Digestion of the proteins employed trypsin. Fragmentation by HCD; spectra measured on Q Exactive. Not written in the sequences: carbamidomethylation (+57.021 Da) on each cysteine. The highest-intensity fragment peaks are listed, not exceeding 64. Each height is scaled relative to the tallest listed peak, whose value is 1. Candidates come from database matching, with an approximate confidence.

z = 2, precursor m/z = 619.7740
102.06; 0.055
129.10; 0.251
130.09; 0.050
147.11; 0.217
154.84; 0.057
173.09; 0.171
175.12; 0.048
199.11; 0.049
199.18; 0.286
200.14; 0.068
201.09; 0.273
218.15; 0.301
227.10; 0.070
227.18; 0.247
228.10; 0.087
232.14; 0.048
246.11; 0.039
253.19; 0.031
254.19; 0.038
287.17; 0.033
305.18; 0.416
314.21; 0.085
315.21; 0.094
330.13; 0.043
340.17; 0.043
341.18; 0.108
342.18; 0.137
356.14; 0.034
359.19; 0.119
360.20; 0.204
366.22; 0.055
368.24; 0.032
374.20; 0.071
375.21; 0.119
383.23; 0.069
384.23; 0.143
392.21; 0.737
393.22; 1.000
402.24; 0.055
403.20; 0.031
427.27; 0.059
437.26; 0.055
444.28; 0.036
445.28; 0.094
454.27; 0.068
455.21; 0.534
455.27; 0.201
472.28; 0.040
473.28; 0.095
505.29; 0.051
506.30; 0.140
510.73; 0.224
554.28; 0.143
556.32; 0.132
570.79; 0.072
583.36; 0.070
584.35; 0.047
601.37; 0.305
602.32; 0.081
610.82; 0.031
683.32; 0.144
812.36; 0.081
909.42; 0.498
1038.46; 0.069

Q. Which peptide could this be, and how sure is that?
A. AEEPEEGHQGR
Estimated confidence: very strong, 99%

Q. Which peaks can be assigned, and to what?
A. 102.06: imm E | 173.09: a2+ | 175.12: y1+ | 201.09: b2+ | 232.14: y2+ | 330.13: b3+ | 342.18: y3-H2O+ | 356.14: int EEP | 360.20: y3+ | 455.21: y8++ | 510.73: y9-H2O++ | 554.28: y5+ | 683.32: y6+ | 812.36: y7+ | 909.42: y8+ | 1038.46: y9+

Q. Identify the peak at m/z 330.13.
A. For m/z 330.13, the assignment is b3+: the first 3 residues (AEE), charge 1+.

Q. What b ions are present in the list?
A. b2 and b3.

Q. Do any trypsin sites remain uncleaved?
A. Zero.